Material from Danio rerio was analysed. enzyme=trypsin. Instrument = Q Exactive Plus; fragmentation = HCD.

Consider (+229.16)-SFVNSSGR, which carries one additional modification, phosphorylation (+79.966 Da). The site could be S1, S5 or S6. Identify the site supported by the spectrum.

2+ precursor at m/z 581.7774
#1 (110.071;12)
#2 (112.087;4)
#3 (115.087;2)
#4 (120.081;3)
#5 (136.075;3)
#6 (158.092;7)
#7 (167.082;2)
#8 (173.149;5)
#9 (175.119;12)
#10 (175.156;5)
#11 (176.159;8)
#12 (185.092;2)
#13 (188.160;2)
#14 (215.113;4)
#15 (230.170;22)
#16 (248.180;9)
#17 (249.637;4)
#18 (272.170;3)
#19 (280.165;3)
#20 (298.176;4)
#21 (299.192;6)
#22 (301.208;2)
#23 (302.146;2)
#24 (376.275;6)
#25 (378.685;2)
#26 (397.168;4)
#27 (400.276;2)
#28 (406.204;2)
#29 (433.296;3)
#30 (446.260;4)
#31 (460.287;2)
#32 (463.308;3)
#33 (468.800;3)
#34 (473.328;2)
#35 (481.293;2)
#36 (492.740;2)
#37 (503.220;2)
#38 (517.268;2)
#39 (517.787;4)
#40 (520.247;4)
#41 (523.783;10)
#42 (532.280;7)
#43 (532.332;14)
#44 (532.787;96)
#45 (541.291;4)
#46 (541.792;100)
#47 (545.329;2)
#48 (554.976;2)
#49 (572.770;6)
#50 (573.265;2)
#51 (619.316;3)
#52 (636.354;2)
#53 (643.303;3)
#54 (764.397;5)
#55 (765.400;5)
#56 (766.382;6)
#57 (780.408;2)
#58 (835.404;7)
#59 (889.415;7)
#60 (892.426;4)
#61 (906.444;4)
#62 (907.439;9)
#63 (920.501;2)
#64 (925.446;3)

Answer: S1 ((+229.16)-S(+79.97)FVNSSGR). Putting the modification on S1 matches b1 at 397.168, y5 at 520.247 and y7 at 766.382; putting it on S5 does not. A fit to b1 at 397.168, y5 at 520.247 and y7 at 766.382 is obtained with S1 and not with S6.

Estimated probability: 0.99
Assignments: 175.119 -> y1 | 406.204 -> y4 | 520.247 -> y5 | 619.316 -> y6 | 766.382 -> y7 | 397.168 -> b1 | 643.303 -> b3 | 158.092 -> y1-NH3 | 215.113 -> y2-NH3 | 302.146 -> y3-NH3 | 503.220 -> y5-NH3 | 446.260 -> b2-H3PO4 | 545.329 -> b3-H3PO4 | 532.787 -> precursor-H3PO4 2+ | 572.770 -> precursor-H2O 2+ | 573.265 -> precursor-NH3 2+ | 112.087 -> immonium R-NH3 | 120.081 -> immonium F | 230.170 -> tag ion